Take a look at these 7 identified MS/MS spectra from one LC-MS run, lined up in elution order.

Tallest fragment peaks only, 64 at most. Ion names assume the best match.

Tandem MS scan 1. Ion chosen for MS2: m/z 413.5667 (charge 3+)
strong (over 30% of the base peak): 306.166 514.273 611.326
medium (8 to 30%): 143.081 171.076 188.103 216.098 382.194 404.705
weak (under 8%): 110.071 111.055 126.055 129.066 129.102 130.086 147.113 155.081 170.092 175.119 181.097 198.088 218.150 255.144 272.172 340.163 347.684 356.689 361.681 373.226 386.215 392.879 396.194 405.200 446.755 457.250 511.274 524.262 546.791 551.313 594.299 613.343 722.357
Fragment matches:
y1 +K	147.113
y2 +A	218.150
y9²⁺	551.313
b7²⁺	446.755
b8²⁺ +E	511.274
b9²⁺ +A	546.791
y1-H2O	129.102
y1-NH3	130.086
b6-H2O²⁺	373.226
imm(H)	110.071
Interpretation: HVREKIEEAK
Certainty: fairly high
Chemical formula: C53H91N17O17
Cleavages seen: 4 of 9
Protein match: Type II toxin-antitoxin system HicA family toxin (Amuc_1362, B2UKR3)
Observed mass: 1237.678 Da
Likely interfering peptide: NTPGANPR, charge 2, m/z 413.71; its peaks: y1 175.119, b2 216.098, y2 272.172, y3 386.215, y4 457.250, y5 514.273, y6 611.326

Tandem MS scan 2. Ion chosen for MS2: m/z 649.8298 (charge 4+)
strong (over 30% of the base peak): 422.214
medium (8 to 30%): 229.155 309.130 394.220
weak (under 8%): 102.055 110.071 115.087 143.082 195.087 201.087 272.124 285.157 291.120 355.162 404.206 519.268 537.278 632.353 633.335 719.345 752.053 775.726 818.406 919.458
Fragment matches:
y6	719.345
y7 +V	818.406
y8 +T	919.458
y20³⁺	752.053
y21³⁺ +A	775.726
b2 +AA	143.082
b3 +E	272.124
a2	115.087
imm(E)	102.055
Interpretation: AAEAPAADQPKQEKEITVSPEQMK
Certainty: fairly high
Chemical formula: C110H182N30O40S
Cleavages seen: 6 of 23
Protein match: Peptidyl-prolyl cis-trans isomerase (Amuc_1282, B2URM2)
Observed mass: 2595.290 Da

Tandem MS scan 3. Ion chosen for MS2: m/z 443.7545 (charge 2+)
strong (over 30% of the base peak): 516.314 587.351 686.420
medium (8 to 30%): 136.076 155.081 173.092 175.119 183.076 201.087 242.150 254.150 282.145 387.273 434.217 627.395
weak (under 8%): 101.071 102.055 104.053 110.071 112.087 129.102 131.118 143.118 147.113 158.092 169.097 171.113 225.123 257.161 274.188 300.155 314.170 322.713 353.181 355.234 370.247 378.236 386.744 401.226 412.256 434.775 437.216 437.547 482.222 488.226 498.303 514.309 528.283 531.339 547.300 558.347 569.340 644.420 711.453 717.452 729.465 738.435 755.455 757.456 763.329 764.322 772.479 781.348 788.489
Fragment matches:
y1 +R	175.119
y2 +V	274.188
y3 +L	387.273
y4 +E	516.314
y5 +A	587.351
y6 +V	686.420
y7 +A	757.456
b2 +EA	201.087
b3 +V	300.155
y1-NH3	158.092
y2-NH3	257.161
y3-NH3	370.247
y4-H2O	498.303
y5-H2O	569.340
b2-H2O	183.076
b3-H2O	282.145
b4-H2O	353.181
b5-H2O	482.222
a1	102.055
a2	173.092
int. AV-CO	143.118
int. AV	171.113
int. AVA	242.150
int. AEL	314.170
imm(R-NH3)	112.087
Interpretation: EAVAELVR
Certainty: high
Chemical formula: C38H67N11O13
Cleavages seen: 7 of 7
Protein match: Endonuclease/exonuclease/phosphatase (Amuc_1518, B2ULF2)
Observed mass: 885.494 Da

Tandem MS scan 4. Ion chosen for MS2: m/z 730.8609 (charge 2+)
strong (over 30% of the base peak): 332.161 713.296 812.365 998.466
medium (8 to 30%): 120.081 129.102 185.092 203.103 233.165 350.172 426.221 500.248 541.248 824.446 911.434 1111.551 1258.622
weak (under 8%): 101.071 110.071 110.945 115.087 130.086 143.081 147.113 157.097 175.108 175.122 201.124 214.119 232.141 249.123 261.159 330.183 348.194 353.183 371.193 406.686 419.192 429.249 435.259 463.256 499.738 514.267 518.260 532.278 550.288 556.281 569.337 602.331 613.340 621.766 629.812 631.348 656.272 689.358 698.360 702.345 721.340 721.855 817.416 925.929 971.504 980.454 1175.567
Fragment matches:
y1 +R	175.122
y2 +G	232.141
y4 +GH	426.221
y5 +D	541.248
y6 +D	656.272
y7 +G	713.296
y8 +V	812.365
y8²⁺	406.686
y9 +V	911.434
y10 +S	998.466
y10²⁺	499.738
y11 +I	1111.551
y11²⁺	556.281
y12 +F	1258.622
y12²⁺	629.812
b2 +TT	203.103
b3 +F	350.172
b4 +I	463.256
b5 +S	550.288
y10-H2O	980.454
b2-H2O	185.092
b3-H2O	332.161
b5-H2O	532.278
b6-H2O	631.348
a2	175.108
a4	435.259
prec-H2O²⁺	721.855
int. VG-CO	129.102
int. VG	157.097
int. IS	201.124
int. FI-CO	233.165
int. TF	249.123
int. FI	261.159
int. FIS-H2O	330.183
int. FIS	348.194
int. VVGD	371.193
imm(H)	110.071
imm(F)	120.081
Interpretation: TTFISVVGDDGHGR
Certainty: high
Chemical formula: C62H97N19O22
Cleavages seen: 11 of 13
Protein match: Bifunctional protein HldE (hldE, B2UNE1)
Observed mass: 1459.707 Da

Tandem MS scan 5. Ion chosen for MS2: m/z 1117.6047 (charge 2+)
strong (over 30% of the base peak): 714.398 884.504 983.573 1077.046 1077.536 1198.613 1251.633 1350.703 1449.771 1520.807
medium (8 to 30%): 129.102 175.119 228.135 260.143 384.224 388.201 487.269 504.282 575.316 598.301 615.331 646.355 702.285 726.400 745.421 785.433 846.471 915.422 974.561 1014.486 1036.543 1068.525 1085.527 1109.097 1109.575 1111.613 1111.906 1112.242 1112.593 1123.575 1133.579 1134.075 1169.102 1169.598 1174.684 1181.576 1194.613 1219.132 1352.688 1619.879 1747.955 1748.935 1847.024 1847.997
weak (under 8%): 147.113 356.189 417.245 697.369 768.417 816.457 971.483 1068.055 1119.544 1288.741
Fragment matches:
y1 +R	175.119
y7	816.457
y9 +GY	1036.543
y10 +S	1123.575
y11 +A	1194.613
y12 +G	1251.633
y13 +V	1350.703
y14 +V	1449.771
y15 +A	1520.807
y16 +V	1619.879
b2 +MK	260.143
b3 +Q	388.201
b4 +V	487.269
b5 +Q	615.331
b6 +V	714.398
b7 +A	785.433
b8 +V	884.504
b9 +V	983.573
b5-NH3	598.301
b6-NH3	697.369
prec-NH3²⁺	1109.097
int. QV	228.135
Interpretation: MKQVQVAVVGASGYTGQELLR
Certainty: high
Chemical formula: C97H164N28O30S
Cleavages seen: 13 of 20
Protein match: N-acetyl-gamma-glutamyl-phosphate reductase (argC, B2UKZ6)
Observed mass: 2233.195 Da
Likely interfering peptide: GKEENQTQVALPNGGNFDYNSIKTVAASGNVK, charge 3, m/z 1117.56; its peaks: y1 147.113, y4 417.245, y5 504.282, y6 575.316, y7 646.355, y8 745.421, y9 846.471, b8 915.422, y10 974.561, b9 1014.486, b10 1085.527, y12 1174.684, b11 1198.613

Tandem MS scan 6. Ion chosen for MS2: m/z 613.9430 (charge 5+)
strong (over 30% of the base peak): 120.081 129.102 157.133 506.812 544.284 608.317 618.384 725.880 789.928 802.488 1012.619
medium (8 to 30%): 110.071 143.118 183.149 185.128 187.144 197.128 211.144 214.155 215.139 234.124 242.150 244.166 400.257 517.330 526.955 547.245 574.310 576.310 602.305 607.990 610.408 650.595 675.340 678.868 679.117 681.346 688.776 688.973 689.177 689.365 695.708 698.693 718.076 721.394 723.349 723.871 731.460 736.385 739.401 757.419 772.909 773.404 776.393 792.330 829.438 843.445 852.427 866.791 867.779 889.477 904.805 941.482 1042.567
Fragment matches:
y5	544.284
y6 +H	681.346
y8 +LF	941.482
y10²⁺ +FD	602.305
y13²⁺ +VNK	772.909
y14²⁺ +I	829.438
y18²⁺	1042.567
y23³⁺	866.791
b2 +IA	185.128
b3 +G	242.150
a2	157.133
a3	214.155
imm(H)	110.071
imm(F)	120.081
y13²⁺ 13C	773.404
Interpretation: IAGIIAEEGKPCIIIVNKFDLFHPNASR
Certainty: fairly high
Chemical formula: C140H225N37O38S
Cleavages seen: 10 of 27
Protein match: GTPase Der (der, B2UMV5)
Observed mass: 3064.679 Da
Likely interfering peptide: NFKAEVYVLTKEEGGR, charge 3, m/z 613.99; its peaks: y5 547.245, y6 675.340, b6 689.365, y7 776.393, b7 852.427, y8 889.477

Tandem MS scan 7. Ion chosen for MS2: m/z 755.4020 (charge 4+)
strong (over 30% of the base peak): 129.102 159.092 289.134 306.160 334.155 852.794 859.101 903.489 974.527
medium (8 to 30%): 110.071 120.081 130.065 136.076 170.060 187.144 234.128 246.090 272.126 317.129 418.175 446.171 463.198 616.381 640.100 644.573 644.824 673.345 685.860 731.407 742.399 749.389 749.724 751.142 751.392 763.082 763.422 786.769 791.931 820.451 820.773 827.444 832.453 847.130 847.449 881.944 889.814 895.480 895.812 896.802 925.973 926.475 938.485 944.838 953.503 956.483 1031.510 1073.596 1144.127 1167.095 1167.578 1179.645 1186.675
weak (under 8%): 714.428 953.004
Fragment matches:
y5	616.381
y6 +D	731.407
y7 +T	832.453
y8 +A	903.489
y9 +A	974.527
y10 +V	1073.596
y11 +L	1186.675
y13²⁺ +LK	714.428
y21²⁺	1144.127
y21³⁺	763.082
y22²⁺ +A	1179.645
y22³⁺	786.769
y23³⁺ +T	820.451
y24³⁺ +P	852.794
y25³⁺ +E	895.812
y26³⁺ +F	944.838
b2 +WF	334.155
b3 +E	463.198
y1-H2O	129.102
a2	306.160
prec-NH3⁴⁺	751.142
imm(F)	120.081
imm(W)	159.092
prec-NH3⁴⁺ 13C	751.392
y21³⁺ 13C	763.422
Interpretation: WFEPTAGSLEAMRDLKLVAATDAERLK
Certainty: high
Chemical formula: C134H216N36O41S
Cleavages seen: 14 of 26
Protein match: Uncharacterized protein (Amuc_1473, B2UL22)
Observed mass: 3017.579 Da

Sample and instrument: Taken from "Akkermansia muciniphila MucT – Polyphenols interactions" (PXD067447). The sample is from Akkermansia muciniphila ATCC BAA-835. Conditions of this sample: strain: MucT (ATCC BAA-835); material: cells; medium: basal medium; treatment: vehicle control; time: 21 h. The sample was digested using trypsin. Run on Orbitrap Exploris 480, fragmented with HCD.